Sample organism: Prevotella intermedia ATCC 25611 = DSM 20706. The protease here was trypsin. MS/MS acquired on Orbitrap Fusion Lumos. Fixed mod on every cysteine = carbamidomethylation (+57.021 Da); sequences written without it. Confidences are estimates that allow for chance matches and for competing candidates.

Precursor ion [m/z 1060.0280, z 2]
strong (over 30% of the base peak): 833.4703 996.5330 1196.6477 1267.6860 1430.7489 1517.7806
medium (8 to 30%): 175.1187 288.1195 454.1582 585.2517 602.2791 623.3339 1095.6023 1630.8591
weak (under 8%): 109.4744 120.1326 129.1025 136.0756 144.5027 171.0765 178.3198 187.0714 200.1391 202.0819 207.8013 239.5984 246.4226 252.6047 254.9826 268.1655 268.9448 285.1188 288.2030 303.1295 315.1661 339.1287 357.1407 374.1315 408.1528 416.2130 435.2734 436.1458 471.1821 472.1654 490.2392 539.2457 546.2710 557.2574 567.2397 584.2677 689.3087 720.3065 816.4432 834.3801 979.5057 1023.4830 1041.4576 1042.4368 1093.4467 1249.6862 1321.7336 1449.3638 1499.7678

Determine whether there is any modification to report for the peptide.
Negative.

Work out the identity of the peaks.
175.12 y1 +R
288.20 y2 +I
435.27 y3 +F
623.33 y5 +GM
833.47 y7 +PL
996.53 y8 +Y
1095.60 y9 +V
1196.65 y10 +T
1267.69 y11 +A
1430.75 y12 +Y
1517.78 y13 +S
1630.86 y14 +I
187.07 b2 +GE
288.12 b3 +T
602.28 b6 +SNI
689.31 b7 +S
816.44 y7-NH3
979.51 y8-NH3
1249.69 y11-H2O
1499.77 y13-H2O
357.14 b4-H2O
471.18 b5-H2O
472.17 b5-NH3
584.27 b6-H2O
585.25 b6-NH3
202.08 int(SN)
268.17 int(PLG)
285.12 int(TSN-H2O)
303.13 int(TSN)
315.17 int(SNI)
416.21 int(TSNI)
546.27 int(PLGMF)
136.08 Imm-Y

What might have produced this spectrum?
{"GETSNISYATVYPLGMFIR": "99%"}

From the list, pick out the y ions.
y1, y2, y3, y5, y7, y8, y9, y10, y11, y12, y13 and y14.

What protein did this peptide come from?
Transporter (CLI71_10320, A0A246EYC0), residues 523 to 541 (not unique: other genes encoding it, 6).